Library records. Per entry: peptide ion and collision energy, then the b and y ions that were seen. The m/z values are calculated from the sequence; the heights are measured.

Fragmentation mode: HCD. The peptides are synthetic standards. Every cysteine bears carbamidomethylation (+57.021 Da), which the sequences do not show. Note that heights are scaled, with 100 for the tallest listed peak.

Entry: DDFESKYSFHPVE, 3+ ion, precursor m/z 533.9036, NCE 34
148.060  91 (y1)
231.061  66 (b2)
247.129  12 (y2)
344.182  100 (y3)
378.130  7 (b3)
481.241  18 (y4)
503.753  8 (y8++)
507.172  3 (b4)
547.269  33 (y9++)
611.791  30 (y10++)
628.309  10 (y5)
628.765  4 (b10++)
685.325  42 (y11++)
715.341  32 (y6)
742.838  8 (y12++)
878.404  40 (y7)
1006.499  5 (y8)
1093.531  15 (y9)
1256.522  2 (b10)

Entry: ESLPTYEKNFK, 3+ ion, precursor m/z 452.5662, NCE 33
147.113  9 (y1)
217.082  3 (b2)
268.663  1 (y4++)
294.181  6 (y2)
333.184  1 (y5++)
408.224  12 (y3)
414.716  9 (y6++)
427.219  1 (b4)
465.240  21 (y7++)
513.766  100 (y8++)
536.319  12 (y4)
570.308  4 (y9++)
613.824  1 (y10++)
665.362  18 (y5)
828.425  34 (y6)
929.473  29 (y7)
1026.526  3 (y8)

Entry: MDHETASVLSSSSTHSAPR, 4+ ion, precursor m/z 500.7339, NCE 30
175.119  6 (y1)
272.172  7 (y2)
284.154  9 (y5++)
334.677  5 (y6++)
339.497  1 (y10+++)
343.209  8 (y3)
377.191  1 (y11+++)
378.193  7 (y7++)
384.134  2 (b3)
421.709  19 (y8++)
430.241  20 (y4)
465.225  38 (y9++)
508.741  100 (y10++)
513.176  9 (b4)
536.242  2 (b10++)
565.283  33 (y11++)
567.300  19 (y5)
614.224  7 (b5)
668.347  7 (y6)
685.261  10 (b6)
772.293  23 (b7)
842.411  8 (y8)
871.361  12 (b8)
929.444  8 (y9)
1016.476  3 (y10)

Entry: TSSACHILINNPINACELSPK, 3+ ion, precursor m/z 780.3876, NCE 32
147.113  11 (y1)
189.087  11 (b2)
244.166  35 (y2)
331.198  29 (y3)
379.169  2 (b7++)
435.711  3 (b8++)
444.282  9 (y4)
492.253  3 (b9++)
549.274  7 (b10++)
564.790  19 (y10++)
573.324  7 (y5)
606.296  18 (b11++)
621.811  2 (y11++)
644.246  19 (b6)
654.822  7 (b12++)
733.355  17 (y6)
757.330  32 (b7)
803.904  2 (b15++)
804.392  23 (y7)
870.414  42 (b8)
918.435  100 (y8)
948.441  2 (b17++)
983.498  25 (b9)
997.003  2 (y17++)
1031.519  17 (y9)
1032.522  10 (y18++)
1076.038  2 (y19++)
1097.541  18 (b10)
1119.554  3 (y20++)
1128.572  35 (y10)
1211.584  29 (b11)
1242.615  4 (y11)
1356.658  3 (y12)

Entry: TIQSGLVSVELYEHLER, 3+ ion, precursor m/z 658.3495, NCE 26
215.139  40 (b2)
343.198  10 (b3)
554.305  11 (y4)
637.822  37 (y10++)
683.347  9 (y5)
687.357  35 (y11++)
743.899  8 (y12++)
772.409  31 (y13++)
815.925  66 (y14++)
846.410  17 (y6)
879.955  100 (y15++)
959.495  7 (y7)
1088.537  22 (y8)
1187.605  7 (y9)
1274.638  24 (y10)
1373.706  7 (y11)

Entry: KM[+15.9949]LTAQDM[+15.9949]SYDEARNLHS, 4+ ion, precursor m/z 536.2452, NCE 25
106.050  13 (y1)
233.130  1 (y6+++)
243.109  5 (y2)
245.638  1 (b4++)
276.138  4 (b2)
281.157  4 (b5++)
345.186  18 (b6++)
349.191  10 (y6++)
389.222  11 (b3)
397.851  1 (y10+++)
402.700  15 (b7++)
413.712  6 (y7++)
446.863  14 (y11+++)
470.236  1 (y4)
471.225  17 (y8++)
476.217  13 (b8++)
485.205  28 (y12+++)
490.269  22 (b4)
519.733  5 (b9++)
527.891  18 (y13+++)
551.570  5 (y14+++)
552.757  37 (y9++)
561.307  50 (b5)
585.253  3 (y15+++)
596.263  100 (b15+++)
596.273  100 (y10++)
669.791  40 (y11++)
689.365  13 (b6)
727.304  76 (y12++)
791.334  5 (y13++)
804.392  10 (b7)

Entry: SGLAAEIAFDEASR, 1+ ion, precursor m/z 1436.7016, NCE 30
175.119  14 (y1)
262.151  4 (y2)
333.188  24 (y3)
400.219  3 (b5)
462.231  100 (y4)
529.262  10 (b6)
577.258  6 (y5)
642.346  10 (b7)
713.383  10 (b8)
724.326  3 (y6)
795.363  6 (y7)
860.451  4 (b9)
908.447  32 (y8)
975.478  4 (b10)
1037.490  2 (y9)
1104.521  5 (b11)
1108.527  2 (y10)
1175.558  4 (b12)
1179.564  3 (y11)
1262.590  2 (b13)
1292.648  4 (y12)